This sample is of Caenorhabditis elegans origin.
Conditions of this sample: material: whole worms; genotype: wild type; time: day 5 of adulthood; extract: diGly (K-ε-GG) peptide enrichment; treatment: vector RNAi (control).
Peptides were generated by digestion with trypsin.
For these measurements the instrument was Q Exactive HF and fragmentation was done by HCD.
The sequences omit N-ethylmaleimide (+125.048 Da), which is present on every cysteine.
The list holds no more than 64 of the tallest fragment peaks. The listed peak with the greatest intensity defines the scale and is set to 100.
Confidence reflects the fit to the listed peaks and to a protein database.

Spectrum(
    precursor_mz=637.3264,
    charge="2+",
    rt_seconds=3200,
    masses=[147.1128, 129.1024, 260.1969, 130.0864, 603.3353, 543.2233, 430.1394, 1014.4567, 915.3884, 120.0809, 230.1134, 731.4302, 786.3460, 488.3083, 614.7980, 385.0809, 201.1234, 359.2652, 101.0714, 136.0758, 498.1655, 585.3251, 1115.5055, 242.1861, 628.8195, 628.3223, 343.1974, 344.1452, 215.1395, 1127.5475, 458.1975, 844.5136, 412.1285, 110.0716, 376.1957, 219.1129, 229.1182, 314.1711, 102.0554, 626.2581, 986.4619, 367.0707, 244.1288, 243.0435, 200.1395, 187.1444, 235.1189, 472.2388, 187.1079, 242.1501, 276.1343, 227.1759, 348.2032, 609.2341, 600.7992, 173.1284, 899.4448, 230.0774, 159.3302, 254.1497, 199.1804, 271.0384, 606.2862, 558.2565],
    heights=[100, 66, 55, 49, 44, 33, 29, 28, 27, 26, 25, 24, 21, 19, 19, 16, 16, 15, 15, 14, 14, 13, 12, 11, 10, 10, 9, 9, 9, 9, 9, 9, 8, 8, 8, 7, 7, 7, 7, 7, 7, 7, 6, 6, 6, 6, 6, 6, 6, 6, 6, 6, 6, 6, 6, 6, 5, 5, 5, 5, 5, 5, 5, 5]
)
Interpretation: CSNLKDEVLK
Probability: 0.99
Mods: only the fixed ones
Formula: C54H92N14O19S
Theoretical neutral mass: 1272.6384 Da
Precursor error: -0.1 ppm
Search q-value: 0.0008
Organism: Caenorhabditis elegans
Precursor neutral mass: 1272.638 Da
Stretches of unproven order: C1-N3
Fragment assignments:
mz,ion
147.1128,y1+
260.1969,y2+
359.2652,y3+
488.3083,y4+
603.3353,y5+
731.4302,y6+
844.5136,y7+
430.1394,b3+
543.2233,b4+
786.3460,b6+
915.3884,b7+
458.1975,b7++
1014.4567,b8+
1127.5475,b9+
129.1024,y1-H2O+
130.0864,y1-NH3+
242.1861,y2-H2O+
585.3251,y5-H2O+
412.1285,b3-H2O+
986.4619,a8+
628.3223,precursor-H2O++
628.8195,precursor-NH3++
201.1234,internal EV-CO
229.1182,internal EV
244.1288,internal KD
344.1452,internal DEV
472.2388,internal KDEV
102.0554,E immonium